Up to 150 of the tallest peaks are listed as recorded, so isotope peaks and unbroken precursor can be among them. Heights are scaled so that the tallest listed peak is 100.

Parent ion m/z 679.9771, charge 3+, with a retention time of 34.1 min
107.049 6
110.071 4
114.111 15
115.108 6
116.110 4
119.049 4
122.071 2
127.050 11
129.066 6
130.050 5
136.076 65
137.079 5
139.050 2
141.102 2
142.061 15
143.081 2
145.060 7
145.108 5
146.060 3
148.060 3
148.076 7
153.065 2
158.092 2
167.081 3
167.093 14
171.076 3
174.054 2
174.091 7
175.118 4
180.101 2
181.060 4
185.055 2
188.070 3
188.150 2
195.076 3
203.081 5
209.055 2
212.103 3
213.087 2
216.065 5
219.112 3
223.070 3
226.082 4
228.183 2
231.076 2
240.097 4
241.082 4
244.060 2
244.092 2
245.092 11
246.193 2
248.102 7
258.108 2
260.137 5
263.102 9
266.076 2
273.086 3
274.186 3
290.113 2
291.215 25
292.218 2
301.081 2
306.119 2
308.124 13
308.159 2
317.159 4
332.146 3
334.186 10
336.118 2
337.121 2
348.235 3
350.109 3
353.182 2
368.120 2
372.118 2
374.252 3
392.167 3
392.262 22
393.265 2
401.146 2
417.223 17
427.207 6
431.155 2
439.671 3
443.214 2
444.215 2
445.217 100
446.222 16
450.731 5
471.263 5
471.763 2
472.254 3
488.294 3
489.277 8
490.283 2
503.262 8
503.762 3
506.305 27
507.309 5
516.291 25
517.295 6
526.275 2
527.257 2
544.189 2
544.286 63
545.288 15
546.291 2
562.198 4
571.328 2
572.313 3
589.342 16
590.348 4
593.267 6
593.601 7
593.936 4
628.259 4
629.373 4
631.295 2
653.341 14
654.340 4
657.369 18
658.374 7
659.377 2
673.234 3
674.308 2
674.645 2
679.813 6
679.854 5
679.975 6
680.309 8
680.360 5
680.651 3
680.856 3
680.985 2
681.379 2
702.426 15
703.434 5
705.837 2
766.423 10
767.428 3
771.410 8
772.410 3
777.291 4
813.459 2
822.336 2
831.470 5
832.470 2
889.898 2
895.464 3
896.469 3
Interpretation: [iTRAQ4plex]-DGQVINETSQH[Carbamidomethyl]HDDLE
P(correct): 85%
Alternative assignments: none in contention
Modifications: an iTRAQ 4-plex tag on the N-terminus and carbamidomethylation on H11
Formula: C80[13C]3H128N25[15N]O34
Precursor mass error: -3.1 ppm
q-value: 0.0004
From protein: Vimentin (VIM, P08670)
Position in protein: 451-466
Protein's organism: Homo sapiens
Order not shown by the fragments: E7-Q10, H12-L15
Fragment annotation: 110.07 [imm H], 114.11 [reporter ion], 115.11 [reporter ion], 116.11 [reporter ion], 130.05 [y1-H2O], 145.11 [intact tag], 148.06 [y1], 260.14 [b1], 317.16 [b2], 368.12 [HDD internal], 417.22 [a3], 427.21 [b3-H2O], 445.22 [b3], 446.22 [b3 13C], 516.29 [a4], 517.30 [a4 13C], 526.28 [b4-H2O], 527.26 [b4-NH3], 544.29 [b4], 545.29 [b4 13C], 546.29 [b4 13C2], 562.20 [H[Carbamidomethyl]HDD internal], 593.60 [y15 3+], 593.94 [y15 3+ 13C], 628.26 [y5], 629.37 [a5], 657.37 [b5], 658.37 [b5 13C], 659.38 [b5 13C2], 674.31 [precursor-NH3 3+], 674.65 [precursor-NH3 3+ 13C], 679.98 [precursor 3+], 680.31 [precursor 3+ 13C], 705.84 [b11 2+], 771.41 [b6], 772.41 [b6 13C], 822.34 [y6], 889.90 [y15 2+]

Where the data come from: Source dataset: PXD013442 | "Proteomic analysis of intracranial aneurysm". This sample is of Homo sapiens origin. Cleavage enzyme: trypsin. The peptide ions were fragmented by HCD; the mass spectrometer was LTQ Orbitrap.